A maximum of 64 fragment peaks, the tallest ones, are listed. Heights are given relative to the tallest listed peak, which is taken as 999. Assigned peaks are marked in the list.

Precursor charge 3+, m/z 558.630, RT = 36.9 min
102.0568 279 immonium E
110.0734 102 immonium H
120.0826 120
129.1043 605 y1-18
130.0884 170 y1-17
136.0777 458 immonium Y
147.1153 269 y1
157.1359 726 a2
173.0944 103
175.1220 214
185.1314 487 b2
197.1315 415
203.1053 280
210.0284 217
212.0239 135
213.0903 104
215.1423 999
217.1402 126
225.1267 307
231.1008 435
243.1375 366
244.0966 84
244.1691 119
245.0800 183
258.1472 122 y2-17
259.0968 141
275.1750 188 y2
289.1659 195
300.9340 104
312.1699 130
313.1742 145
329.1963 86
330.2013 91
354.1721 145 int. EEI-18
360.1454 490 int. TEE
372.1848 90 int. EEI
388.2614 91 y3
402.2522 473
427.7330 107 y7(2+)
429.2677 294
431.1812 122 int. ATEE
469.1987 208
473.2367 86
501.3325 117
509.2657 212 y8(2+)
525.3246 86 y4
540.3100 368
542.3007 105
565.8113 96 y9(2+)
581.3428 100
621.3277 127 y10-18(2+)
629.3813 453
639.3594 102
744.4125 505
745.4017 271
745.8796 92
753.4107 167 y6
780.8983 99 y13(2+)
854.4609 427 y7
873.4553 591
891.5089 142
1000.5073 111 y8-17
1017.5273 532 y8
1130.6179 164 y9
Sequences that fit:
  LATEEIYTNNHLQK: 99%
Molecular formula: C73H116N20O25 | Theoretical neutral mass: 1672.8420 Da | Explained intensity: 42% | Backbone bonds with an ion: 10 of 13 | Taxon: Brochothrix thermosphacta | Precursor neutral mass: 1672.868 Da | Residues the ladder does not order: T3-E5

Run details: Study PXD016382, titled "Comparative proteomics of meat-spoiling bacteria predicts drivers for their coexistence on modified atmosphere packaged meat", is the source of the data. The sample: material: bacterial cells; medium: meat simulation medium; time: exponential growth phase. Digestion enzyme: trypsin. Fragmentation: HCD; instrument: Q Exactive HF-X.